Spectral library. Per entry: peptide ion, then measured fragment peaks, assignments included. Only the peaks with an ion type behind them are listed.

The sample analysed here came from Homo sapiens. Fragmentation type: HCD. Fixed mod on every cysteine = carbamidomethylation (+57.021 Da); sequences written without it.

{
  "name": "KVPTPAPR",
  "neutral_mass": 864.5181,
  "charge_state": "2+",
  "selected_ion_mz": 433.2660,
  "mass_to_charge": [101.107, 112.087, 171.113, 175.119, 199.107, 210.160, 211.144, 220.634, 228.170, 255.145, 271.159, 272.171, 319.685, 367.198, 423.237, 440.261, 541.309, 620.352, 638.361, 737.428],
  "intensity": [0.04, 0.01, 0.17, 0.04, 0.20, 0.06, 0.03, 0.09, 0.10, 0.07, 0.02, 0.04, 0.13, 0.02, 0.03, 0.47, 0.07, 0.10, 1.00, 0.07],
  "ann": ["a1", "imm(R-NH3)", "int. PT-CO", "y1", "int. PT", "b2-H2O", "b2-NH3", "y4++", "b2", "y2-NH3", "y5++", "y2", "y6++", "int. PTPA", "y4-NH3", "y4", "y5", "y6-H2O", "y6", "y7"]
}
How sure: 0.99

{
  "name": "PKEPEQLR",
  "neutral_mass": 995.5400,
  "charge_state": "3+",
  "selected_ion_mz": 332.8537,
  "mass_to_charge": [158.092, 175.119, 178.103, 209.092, 226.155, 226.629, 227.103, 240.134, 258.144, 271.176, 282.145, 288.203, 291.150, 312.676, 313.170, 321.683, 326.850, 327.179, 337.187, 355.198, 398.252, 399.235, 416.261, 441.245, 441.738, 450.246, 484.240, 527.293, 545.304, 625.332, 642.356],
  "intensity": [0.12, 0.46, 0.06, 0.10, 0.22, 0.10, 0.10, 0.20, 0.05, 0.08, 0.06, 0.79, 0.14, 0.08, 0.07, 0.11, 0.33, 0.31, 0.19, 0.41, 0.08, 0.52, 1.00, 0.05, 0.09, 0.19, 0.09, 0.33, 0.20, 0.10, 0.33],
  "ann": ["y1-NH3", "y1", "b3++", "int. EP-H2O", "b2", "b4++", "int. EP", "int. KE-H2O", "int. KE", "y2-NH3", "b5-H2O++", "y2", "b5++", "y5-H2O++", "y5-NH3++", "y5++", "precursor-H2O+++", "precursor-NH3+++", "b3-H2O", "b3", "y3-H2O", "y3-NH3", "y3", "y7-H2O++", "y7-NH3++", "y7++", "int. KEPE", "y4-H2O", "y4", "y5-NH3", "y5"]
}
How sure: 0.99

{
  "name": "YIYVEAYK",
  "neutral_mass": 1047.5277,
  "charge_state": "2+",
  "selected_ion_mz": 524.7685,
  "mass_to_charge": [102.055, 129.102, 130.086, 136.076, 147.113, 201.087, 201.122, 229.118, 235.144, 249.159, 259.139, 263.139, 277.154, 300.155, 310.176, 364.149, 381.214, 392.181, 463.217, 492.242, 510.258, 609.323, 772.385, 885.465],
  "intensity": [0.01, 0.16, 0.05, 1.00, 0.11, 0.03, 0.02, 0.04, 0.11, 0.62, 0.02, 0.12, 0.07, 0.05, 0.12, 0.02, 0.12, 0.10, 0.11, 0.03, 0.09, 0.09, 0.31, 0.04],
  "ann": ["imm(E)", "y1-H2O", "y1-NH3", "imm(Y)", "y1", "int. EA", "int. VE-CO", "int. VE", "int. YV-CO", "a2", "b2-H2O", "int. YV", "b2", "int. VEA", "y2", "int. EAY", "y3", "int. YVE", "int. YVEA", "y4-H2O", "y4", "y5", "y6", "y7"]
}
How sure: 0.90

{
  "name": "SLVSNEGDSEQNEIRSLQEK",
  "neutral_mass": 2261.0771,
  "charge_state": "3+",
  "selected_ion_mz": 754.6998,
  "mass_to_charge": [101.071, 129.102, 130.066, 130.086, 147.113, 173.128, 187.107, 201.123, 244.092, 258.145, 300.191, 604.320, 730.867, 760.427, 788.387, 816.896, 817.395, 872.420, 872.912, 873.387, 881.419, 938.432, 973.453, 981.948, 982.457, 1022.494, 1022.976, 1031.480],
  "intensity": [0.04, 0.18, 0.05, 0.08, 0.19, 1.00, 0.08, 0.83, 0.04, 0.05, 0.09, 0.06, 0.24, 0.06, 0.15, 0.37, 0.41, 0.07, 0.13, 0.05, 0.12, 0.24, 0.11, 0.72, 0.97, 0.04, 0.08, 0.23],
  "ann": ["imm(Q)", "y1-H2O", "y2-NH3++", "y1-NH3", "y1", "a2", "int. VS", "b2", "int. NE", "y2-H2O", "b3", "y5", "y12++", "y6", "y13++", "y14++", "y14++ iso1", "y15-H2O++", "y15-NH3++", "b16++", "y15++", "y16++", "y17-NH3++", "y17++", "y17++ iso1", "y18-H2O++", "y18-NH3++", "y18++"]
}
How sure: 0.99

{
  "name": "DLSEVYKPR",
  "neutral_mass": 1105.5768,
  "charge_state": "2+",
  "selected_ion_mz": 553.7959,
  "mass_to_charge": [136.077, 201.124, 217.083, 229.118, 272.171, 298.141, 316.150, 331.704, 400.266, 427.181, 439.741, 440.243, 563.333, 662.395, 791.448, 878.476],
  "intensity": [0.05, 1.00, 0.06, 0.41, 0.15, 0.10, 0.13, 0.07, 0.10, 0.10, 0.26, 0.26, 0.68, 0.51, 0.14, 0.83],
  "ann": ["imm(Y)", "a2", "int. SE", "b2", "y2", "b3-H2O", "b3", "y5++", "y3", "b4-H2O", "y7++", "y7++ iso1", "y4", "y5", "y6", "y7"]
}
How sure: 0.99